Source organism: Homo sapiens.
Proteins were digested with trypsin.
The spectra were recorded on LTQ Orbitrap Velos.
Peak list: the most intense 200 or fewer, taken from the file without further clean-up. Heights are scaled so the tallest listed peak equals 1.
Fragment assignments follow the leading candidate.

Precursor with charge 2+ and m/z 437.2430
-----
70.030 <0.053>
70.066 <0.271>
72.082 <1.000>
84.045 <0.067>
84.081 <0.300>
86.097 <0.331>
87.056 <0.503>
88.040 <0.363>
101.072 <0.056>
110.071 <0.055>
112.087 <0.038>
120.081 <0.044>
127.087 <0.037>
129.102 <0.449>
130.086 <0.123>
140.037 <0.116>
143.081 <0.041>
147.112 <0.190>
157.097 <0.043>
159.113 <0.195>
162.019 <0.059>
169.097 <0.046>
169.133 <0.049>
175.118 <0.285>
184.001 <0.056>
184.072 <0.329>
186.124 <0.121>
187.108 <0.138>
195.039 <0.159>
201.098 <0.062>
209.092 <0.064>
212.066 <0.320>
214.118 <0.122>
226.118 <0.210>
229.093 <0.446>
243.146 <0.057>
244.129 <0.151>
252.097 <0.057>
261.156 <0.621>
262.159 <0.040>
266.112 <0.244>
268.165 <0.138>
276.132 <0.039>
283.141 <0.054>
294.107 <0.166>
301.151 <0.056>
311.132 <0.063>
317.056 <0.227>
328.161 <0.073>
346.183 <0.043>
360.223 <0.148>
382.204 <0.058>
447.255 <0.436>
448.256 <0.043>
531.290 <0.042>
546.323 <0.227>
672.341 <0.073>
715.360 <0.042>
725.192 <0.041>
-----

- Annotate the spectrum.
  72.08: immonium V | 84.08: immonium K-NH3 | 87.06: a1 | 129.10: y1-H2O | 130.09: y1-NH3 | 147.11: y1 | 159.11: int VS-CO | 169.10: int VS-H2O | 186.12: int NV-CO | 187.11: int VS | 201.10: a2 | 212.07: b2-NH3 | 214.12: int NV | 229.09: b2 | 243.15: y2-H2O | 244.13: y2-NH3 | 261.16: y2 | 262.16: y2 13C | 283.14: int SVN-H2O | 301.15: int SVN | 311.13: b3-NH3 | 328.16: b3 | 360.22: y3 | 447.26: y4 | 448.26: y4 13C | 546.32: y5

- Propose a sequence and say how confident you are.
  NNVVSVNK (prob. 99%)

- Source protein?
  Transforming growth factor-beta-induced protein ig-h3 (TGFBI, Q15582), residues 603 to 610.

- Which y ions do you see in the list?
  y1, y2, y3, y4 and y5.

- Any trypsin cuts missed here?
  Count: 0.